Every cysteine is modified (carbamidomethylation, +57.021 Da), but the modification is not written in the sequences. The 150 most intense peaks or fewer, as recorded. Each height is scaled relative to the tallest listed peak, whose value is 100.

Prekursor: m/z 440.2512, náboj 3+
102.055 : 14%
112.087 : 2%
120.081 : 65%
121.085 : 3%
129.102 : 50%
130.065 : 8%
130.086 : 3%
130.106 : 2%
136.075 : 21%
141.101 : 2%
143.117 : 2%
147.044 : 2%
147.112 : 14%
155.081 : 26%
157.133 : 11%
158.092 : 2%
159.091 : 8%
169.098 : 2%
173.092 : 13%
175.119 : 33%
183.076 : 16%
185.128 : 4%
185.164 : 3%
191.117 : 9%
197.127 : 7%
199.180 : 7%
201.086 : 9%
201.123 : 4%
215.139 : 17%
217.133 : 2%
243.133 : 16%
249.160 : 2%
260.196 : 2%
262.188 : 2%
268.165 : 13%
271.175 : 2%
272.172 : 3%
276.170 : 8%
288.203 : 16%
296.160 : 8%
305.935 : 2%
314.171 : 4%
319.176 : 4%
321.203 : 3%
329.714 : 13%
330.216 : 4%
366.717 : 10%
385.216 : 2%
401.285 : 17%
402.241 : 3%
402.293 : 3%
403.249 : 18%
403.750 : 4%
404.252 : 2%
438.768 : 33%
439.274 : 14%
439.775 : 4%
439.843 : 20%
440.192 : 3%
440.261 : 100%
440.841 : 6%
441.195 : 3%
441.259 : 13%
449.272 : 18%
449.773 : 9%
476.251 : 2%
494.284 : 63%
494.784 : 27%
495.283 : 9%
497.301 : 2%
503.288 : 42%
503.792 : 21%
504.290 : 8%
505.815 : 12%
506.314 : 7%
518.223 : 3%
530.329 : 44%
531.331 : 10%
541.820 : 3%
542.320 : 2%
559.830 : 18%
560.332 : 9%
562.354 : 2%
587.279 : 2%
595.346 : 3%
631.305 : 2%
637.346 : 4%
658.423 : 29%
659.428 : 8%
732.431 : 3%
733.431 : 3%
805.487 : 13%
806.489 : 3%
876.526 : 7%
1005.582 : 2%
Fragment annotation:
y1 +R	175.119
y2 +L	288.203
y3 +L	401.285
y4 +E	530.329
y5 +K	658.423
y5++	329.714
y6 +F	805.487
y6++	403.249
y7 +A	876.526
y8++ +E	503.288
y9++ +I	559.830
y10++ +A	595.346
b2 +EA	201.086
b3 +I	314.171
y1-NH3	158.092
y2-NH3	271.175
y5-NH3++	321.203
y8-H2O++	494.284
b2-H2O	183.076
b3-H2O	296.160
a1	102.055
a2	173.092
int(AI-CO)	157.133
int(AI)	185.128
int(IE-CO)	215.139
int(IE)	243.133
int(FK)	276.170
int(EAFK)	476.251
R-NH3 immonium	112.087
F immonium	120.081
F immonium iso1	121.085
y5++ iso1	330.216
y6++ iso1	403.750
y6++ iso2	404.252
y8-H2O++ iso1	494.784
y8-H2O++ iso2	495.283
y8++ iso1	503.792
y8++ iso2	504.290
y4 iso1	531.331
y9++ iso1	560.332
y5 iso1	659.428
y6 iso1	806.489
Shortlist:
* EAIEAFKELLR (confidence 99%)
Modifications: none; Monoisotopic mass: 1317.7293 Da; Mass error: +1.9 ppm; Explained intensity: 56%; Bonds covered: 10 of 10; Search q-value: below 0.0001; Residues whose order the peaks leave open: none

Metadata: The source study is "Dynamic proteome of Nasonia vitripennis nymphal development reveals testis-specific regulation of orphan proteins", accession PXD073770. Taxonomy: Nasonia vitripennis. Proteins were cut into peptides with trypsin. The peptides were measured on Q Exactive HF.